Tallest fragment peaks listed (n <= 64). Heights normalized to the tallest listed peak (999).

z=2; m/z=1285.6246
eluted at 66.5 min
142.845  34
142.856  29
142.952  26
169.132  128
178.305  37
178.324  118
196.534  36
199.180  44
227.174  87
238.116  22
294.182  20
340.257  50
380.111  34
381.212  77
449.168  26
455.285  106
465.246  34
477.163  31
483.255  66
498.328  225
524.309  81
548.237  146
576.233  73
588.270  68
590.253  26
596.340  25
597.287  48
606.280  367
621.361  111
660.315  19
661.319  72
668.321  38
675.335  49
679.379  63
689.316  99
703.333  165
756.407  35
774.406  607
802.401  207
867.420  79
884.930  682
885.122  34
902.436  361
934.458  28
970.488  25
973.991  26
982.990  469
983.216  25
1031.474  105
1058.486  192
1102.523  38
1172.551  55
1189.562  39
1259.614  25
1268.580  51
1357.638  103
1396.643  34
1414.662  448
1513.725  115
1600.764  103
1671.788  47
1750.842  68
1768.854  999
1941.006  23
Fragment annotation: 294.182 = y2, 381.212 = y3, 597.287 = y5, 668.321 = y6, 902.436 = y8, 1031.474 = y9, 1102.523 = y10, 1189.562 = y11, 1357.638 = y13, 1414.662 = y14, 1513.725 = y15, 1600.764 = y16, 1671.788 = y17, 1768.854 = y18, 884.930 = y18^2+, 934.458 = y19^2+, 982.990 = y20^2+, 1058.486 = y21^2+, 1172.551 = y23^2+, 227.174 = b2, 340.257 = b3, 455.285 = b4, 606.280 = b5, 703.333 = b6, 802.401 = b7, 970.488 = b9, 1268.580 = y12-H2O, 1396.643 = y14-H2O, 1750.842 = y18-H2O, 973.991 = y20-H2O^2+, 588.270 = b5-H2O, 199.180 = a2, 675.335 = a6, 774.406 = a7, 380.111 = internal LDC[Trioxidation], 477.163 = internal LDC[Trioxidation]P, 483.255 = internal PASVGA
Peptide candidates:
  IILDC[Trioxidation]PVPASVGAPSAEPHASESFK | highly likely, 90%
Mods: trioxidation on C5; Molecular formula: C112H176N28O39S; Precursor error: -0.9 ppm; Matched intensity: 79%; Cleavages seen: 19 of 24; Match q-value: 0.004; Protein match: Cytochrome P450 (FGENESH: predicted gene_3.89, A0A0K3CAX2); Location: 372-396; Species: Rhodotorula toruloides; Observed mass: 2569.235 Da

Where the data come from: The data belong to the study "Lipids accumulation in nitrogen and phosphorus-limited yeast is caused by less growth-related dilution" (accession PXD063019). Species in the dataset: Yarrowia lipolytica and Rhodotorula toruloides. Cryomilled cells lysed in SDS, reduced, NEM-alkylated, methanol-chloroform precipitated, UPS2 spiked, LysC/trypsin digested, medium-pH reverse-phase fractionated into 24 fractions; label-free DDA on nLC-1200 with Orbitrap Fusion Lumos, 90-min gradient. Proteins were digested with trypsin. How were the ions fragmented? By HCD.